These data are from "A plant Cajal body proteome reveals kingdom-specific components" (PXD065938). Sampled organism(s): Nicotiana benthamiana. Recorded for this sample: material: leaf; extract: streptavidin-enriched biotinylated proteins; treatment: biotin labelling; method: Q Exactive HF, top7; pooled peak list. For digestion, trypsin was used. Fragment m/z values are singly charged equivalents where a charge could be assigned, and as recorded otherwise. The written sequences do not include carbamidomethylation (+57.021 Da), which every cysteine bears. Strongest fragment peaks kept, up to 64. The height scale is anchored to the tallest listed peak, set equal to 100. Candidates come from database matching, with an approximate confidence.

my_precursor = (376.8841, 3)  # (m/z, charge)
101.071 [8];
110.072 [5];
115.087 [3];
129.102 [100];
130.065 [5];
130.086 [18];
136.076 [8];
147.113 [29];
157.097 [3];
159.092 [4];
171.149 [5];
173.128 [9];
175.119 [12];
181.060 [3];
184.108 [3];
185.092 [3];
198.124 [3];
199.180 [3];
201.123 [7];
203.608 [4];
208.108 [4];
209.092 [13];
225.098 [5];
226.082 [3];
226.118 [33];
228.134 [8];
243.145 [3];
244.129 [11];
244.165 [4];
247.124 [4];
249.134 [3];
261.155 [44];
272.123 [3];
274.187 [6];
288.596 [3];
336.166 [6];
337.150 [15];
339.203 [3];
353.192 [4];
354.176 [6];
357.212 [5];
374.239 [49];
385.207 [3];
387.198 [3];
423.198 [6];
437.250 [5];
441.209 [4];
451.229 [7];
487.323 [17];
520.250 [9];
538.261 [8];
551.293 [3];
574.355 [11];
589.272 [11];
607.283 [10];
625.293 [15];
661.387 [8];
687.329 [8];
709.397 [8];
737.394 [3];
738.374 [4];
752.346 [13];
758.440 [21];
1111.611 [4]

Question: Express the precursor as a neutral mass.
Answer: Result 1127.630 Da; calc: (m/z − 1.00728) × 3.

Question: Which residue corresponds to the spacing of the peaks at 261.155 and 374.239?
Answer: The two peaks differ by 113.084; this matches leucine or isoleucine (L/I), residue mass 113.084.

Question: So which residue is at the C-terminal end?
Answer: K (lysine).

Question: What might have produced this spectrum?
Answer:
1. QNKPSSLLNK	99%

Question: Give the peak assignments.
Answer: a1 101.071 | y1-H2O 129.102 | y1-NH3 130.086 | y1 147.113 | int. PS-CO 157.097 | int. SL-CO 173.128 | int. PS 185.092 | int. SL 201.123 | b2-H2O 225.098 | b2-NH3 226.082 | b4-NH3++ 226.118 | int. LN 228.134 | y2-H2O 243.145 | y2-NH3 244.129 | y4++ 244.165 | y2 261.155 | int. PSS 272.123 | b3-H2O 353.192 | b3-NH3 354.176 | y3-NH3 357.212 | y3 374.239 | int. PSSL 385.207 | b4-NH3 451.229 | y4 487.323 | b5-NH3 538.261 | y5 574.355 | b6-NH3 625.293 | y6 661.387 | b7-H2O 737.394 | b7-NH3 738.374 | y7 758.440

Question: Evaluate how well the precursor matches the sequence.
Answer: Calculation gives m/z 376.8839, hence an error of +0.5 ppm.

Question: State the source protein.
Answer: 60S ribosomal protein L28-1-like (LOC104242253, A0A1U7Y9S3, Nicotiana sylvestris), residues 78 to 87 (other genes whose proteins hold it: 3).

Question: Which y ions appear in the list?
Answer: y1, y2, y3, y4, y5, y6 and y7.